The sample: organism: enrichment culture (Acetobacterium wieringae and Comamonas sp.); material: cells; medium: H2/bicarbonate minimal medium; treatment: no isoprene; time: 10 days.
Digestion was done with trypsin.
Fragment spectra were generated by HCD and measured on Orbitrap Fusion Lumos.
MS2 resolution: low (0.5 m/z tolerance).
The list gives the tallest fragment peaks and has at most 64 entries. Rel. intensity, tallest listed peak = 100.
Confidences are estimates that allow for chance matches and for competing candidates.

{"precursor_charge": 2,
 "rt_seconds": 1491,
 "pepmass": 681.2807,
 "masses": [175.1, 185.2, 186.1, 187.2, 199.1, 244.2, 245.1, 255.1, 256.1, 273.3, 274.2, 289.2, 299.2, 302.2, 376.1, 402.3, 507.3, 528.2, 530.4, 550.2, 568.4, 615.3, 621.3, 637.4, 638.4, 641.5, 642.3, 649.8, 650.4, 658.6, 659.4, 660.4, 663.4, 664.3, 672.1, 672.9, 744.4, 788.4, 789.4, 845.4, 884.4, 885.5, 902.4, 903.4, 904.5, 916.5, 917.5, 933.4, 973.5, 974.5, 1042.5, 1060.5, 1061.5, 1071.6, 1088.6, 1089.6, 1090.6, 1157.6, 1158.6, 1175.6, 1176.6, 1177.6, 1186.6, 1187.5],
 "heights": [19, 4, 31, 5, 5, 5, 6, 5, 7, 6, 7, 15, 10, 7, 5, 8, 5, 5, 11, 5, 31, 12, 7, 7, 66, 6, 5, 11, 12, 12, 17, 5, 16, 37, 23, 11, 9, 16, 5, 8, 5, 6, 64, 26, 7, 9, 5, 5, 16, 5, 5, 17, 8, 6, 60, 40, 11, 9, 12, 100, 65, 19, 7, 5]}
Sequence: N[Deamidated]GESAGTEGYGYR - 95%
PTMs: deamidation on N1
Elemental formula: C56H80N16O24
Monoisotopic mass: 1360.5531 Da
Intensity explained: 24%
Cleavages seen: 7 of 12
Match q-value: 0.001
Measured neutral mass: 1360.547 Da
Fragment assignments: y1 (175.1); a3 (274.2); b3 (302.2); y5 (615.3); parent-H2O²⁺ (672.1); y6 (744.4); y7 (845.4); y8-H2O (884.4); y8-NH3 (885.5); y8 (902.4); y8 iso1 (903.4); y9 (973.5); y9 iso1 (974.5); y10-H2O (1042.5); y10 (1060.5); y10 iso1 (1061.5)